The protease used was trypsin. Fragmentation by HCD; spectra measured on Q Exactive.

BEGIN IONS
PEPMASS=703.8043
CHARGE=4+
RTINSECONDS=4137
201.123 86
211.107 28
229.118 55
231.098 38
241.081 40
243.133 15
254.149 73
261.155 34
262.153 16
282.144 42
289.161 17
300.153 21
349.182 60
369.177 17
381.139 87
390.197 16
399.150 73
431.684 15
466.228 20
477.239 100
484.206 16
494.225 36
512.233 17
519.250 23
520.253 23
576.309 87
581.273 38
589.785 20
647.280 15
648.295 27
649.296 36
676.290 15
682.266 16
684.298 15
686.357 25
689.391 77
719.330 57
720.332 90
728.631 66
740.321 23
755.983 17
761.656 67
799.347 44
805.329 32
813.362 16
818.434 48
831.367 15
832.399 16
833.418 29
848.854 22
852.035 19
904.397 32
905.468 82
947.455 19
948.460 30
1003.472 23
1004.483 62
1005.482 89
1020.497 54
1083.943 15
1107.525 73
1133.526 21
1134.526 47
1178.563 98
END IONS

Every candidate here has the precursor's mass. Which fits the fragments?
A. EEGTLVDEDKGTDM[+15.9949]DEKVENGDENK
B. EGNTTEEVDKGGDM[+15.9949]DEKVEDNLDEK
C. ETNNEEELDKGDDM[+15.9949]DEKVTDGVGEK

A, EEGTLVDEDKGTDM[+15.9949]DEKVENGDENK.

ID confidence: secure
Assigned peaks: 231.10 is a2, 241.08 is b2-H2O, 261.16 is y2, 390.20 is y3, 399.15 is b4-H2O, 512.23 is b5-H2O, 581.27 is y10++, 647.28 is y17+++, 676.29 is y6, 728.63 is y19+++, 761.66 is y20+++, 799.35 is y21+++, 805.33 is y7, 848.85 is y15++, 852.04 is y23+++, 904.40 is y8, 1083.94 is y19-NH3++
Further peaks fit a co-eluting peptide: ASLEGNLAETENR (2+), giving 289.16 is y2, 519.25 is y4, 648.30 is y5, 719.33 is y6, 1003.47 is y9